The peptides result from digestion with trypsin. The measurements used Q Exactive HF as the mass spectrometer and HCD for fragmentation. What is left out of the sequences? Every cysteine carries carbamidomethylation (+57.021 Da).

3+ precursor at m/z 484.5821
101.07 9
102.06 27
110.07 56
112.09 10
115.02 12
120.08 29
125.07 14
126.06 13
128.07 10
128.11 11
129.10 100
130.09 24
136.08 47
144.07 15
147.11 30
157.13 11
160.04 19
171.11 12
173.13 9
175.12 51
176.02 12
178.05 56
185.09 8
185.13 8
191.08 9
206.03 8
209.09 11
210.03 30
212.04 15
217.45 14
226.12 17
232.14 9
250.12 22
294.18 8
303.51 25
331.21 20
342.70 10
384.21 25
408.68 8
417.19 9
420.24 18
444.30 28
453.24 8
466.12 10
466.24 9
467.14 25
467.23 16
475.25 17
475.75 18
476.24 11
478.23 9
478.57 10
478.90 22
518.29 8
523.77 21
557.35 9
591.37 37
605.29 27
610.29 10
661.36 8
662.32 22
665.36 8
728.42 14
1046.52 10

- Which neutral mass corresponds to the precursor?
  Computed: 1450.724 Da. Method: (m/z − 1.00728) × 3.

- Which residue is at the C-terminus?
  Arginine (R)

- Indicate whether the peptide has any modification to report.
  None.

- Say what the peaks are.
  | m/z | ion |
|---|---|
| 175.12 | y1+ +R |
| 232.14 | y2+ +G |
| 331.21 | y3+ +V |
| 444.30 | y4+ +I |
| 591.37 | y5+ +F |
| 728.42 | y6+ +H |
| 1046.52 | y9+ +GCT |
| 523.77 | y9++ |
| 605.29 | y10++ +Y |
| 662.32 | y11++ +N |
| 226.12 | b2-NH3+ |
| 478.57 | precursor-H2O+++ |
| 478.90 | precursor-NH3+++ |
| 110.07 | H immonium |
| 112.09 | R-NH3 immonium |
| 120.08 | F immonium |
| 136.08 | Y immonium |

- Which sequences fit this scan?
  KNYGCTHFIVGR (almost certain)